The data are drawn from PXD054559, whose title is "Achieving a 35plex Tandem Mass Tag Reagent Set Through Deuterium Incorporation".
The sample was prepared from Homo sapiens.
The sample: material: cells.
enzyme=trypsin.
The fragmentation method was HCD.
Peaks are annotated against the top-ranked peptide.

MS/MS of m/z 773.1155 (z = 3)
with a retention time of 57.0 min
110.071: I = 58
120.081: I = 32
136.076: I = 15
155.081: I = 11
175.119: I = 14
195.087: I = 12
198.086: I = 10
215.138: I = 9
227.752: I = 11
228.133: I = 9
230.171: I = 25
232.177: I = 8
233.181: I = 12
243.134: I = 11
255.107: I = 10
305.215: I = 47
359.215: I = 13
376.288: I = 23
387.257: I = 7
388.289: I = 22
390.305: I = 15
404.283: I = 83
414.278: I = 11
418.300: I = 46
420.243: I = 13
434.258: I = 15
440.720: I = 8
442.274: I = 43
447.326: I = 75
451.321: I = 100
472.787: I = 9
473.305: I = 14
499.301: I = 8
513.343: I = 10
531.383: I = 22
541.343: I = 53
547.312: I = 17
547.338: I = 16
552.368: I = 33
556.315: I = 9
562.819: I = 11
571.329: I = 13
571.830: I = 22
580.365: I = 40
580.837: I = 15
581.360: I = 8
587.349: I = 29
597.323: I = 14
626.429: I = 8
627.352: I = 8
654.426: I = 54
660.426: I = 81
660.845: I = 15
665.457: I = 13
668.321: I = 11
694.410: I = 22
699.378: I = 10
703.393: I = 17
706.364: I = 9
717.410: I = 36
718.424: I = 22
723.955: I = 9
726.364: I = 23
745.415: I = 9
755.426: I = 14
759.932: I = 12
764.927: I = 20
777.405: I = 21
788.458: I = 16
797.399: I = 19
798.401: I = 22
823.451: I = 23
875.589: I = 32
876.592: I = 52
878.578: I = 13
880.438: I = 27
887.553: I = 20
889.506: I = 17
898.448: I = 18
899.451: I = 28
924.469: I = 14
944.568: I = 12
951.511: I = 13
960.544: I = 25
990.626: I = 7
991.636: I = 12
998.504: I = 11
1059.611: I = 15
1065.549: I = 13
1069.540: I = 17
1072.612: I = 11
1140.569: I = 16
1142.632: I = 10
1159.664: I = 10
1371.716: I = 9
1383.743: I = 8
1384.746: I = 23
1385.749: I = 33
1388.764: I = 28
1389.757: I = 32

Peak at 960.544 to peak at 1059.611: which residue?
Between the peaks lies a gap of 99.067, matching valine (V), for which the residue mass is 99.068.

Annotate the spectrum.
y1 451.32 | y2 580.37 | y3²⁺ 359.22 | y4 788.46 | y5 889.51 | y6 960.54 | y7 1059.61 | b1 418.30 | b2 531.38 | b3 660.43 | b5 887.55 | b6 944.57 | b8 1159.66 | y8-NH3²⁺ 571.33 | b8-NH3 1142.63 | a1 390.31 | imm H 110.07 | intact tag 305.22

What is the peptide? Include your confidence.
  [+304.2071]-IIEINGQSVVATAHEK[+304.2071]: almost certain

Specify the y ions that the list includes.
y1, y2, y3, y4, y5, y6 and y7.